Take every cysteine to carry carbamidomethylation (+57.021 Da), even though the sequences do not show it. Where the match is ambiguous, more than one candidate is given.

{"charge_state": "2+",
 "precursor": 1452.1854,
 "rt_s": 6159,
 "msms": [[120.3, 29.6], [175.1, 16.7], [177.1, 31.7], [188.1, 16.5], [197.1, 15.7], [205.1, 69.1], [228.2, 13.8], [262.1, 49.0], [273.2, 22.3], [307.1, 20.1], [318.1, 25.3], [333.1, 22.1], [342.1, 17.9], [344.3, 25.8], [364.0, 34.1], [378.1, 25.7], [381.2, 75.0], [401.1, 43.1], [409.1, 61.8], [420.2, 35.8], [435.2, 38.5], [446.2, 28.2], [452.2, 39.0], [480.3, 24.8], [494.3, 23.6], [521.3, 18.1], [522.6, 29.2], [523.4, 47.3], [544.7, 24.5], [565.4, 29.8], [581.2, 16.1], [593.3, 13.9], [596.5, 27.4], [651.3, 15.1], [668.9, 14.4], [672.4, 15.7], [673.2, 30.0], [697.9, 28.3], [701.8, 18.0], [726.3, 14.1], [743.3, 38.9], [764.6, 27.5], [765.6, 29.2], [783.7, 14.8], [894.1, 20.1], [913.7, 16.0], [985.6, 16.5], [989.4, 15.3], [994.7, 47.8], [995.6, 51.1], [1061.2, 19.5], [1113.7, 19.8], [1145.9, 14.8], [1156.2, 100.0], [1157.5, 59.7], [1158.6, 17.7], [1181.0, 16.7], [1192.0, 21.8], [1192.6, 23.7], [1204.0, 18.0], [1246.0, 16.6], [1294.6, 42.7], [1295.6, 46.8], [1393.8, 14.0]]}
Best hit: GFGFIAPEDGSADVFVHYTEIQGSGFR [very high]
Mods: none
Molecular formula: C133H187N33O41
Share of listed intensity explained: 40%
Cleavages seen: 13 of 26
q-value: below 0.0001
Source protein: Probable cold shock protein A (cspA, A0R5E1)
Protein's organism: Mycolicibacterium smegmatis
Order not fixed by the main ion series: G1-F2, I5-A6, P7-D9, G10-S11, A12-F15, H17-Y18, T19-E20, G23-F26
Interpreted peaks: 175.1 [y1], 523.4 [y5], 651.3 [y6], 764.6 [y7], 994.7 [y9], 1294.6 [y11], 1393.8 [y12], 913.7 [y16^2+], 985.6 [y18^2+], 1156.2 [y21^2+], 205.1 [b2], 262.1 [b3], 409.1 [b4], 593.3 [b6], 672.4 [b7-H2O], 177.1 [a2], 381.2 [a4], 494.3 [a5], 565.4 [a6], 120.3 [immonium F]

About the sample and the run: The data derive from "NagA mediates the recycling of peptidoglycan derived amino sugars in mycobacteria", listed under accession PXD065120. This sample is of Mycolicibacterium smegmatis origin. Sample conditions: material: whole cells; medium: Middlebrook 7H9; time: mid-exponential phase (OD600 0.8); genotype: wild type. Digestion protease: trypsin. What were the spectra measured on? Orbitrap Fusion. The fragment scans are low resolution (about ±0.5 m/z).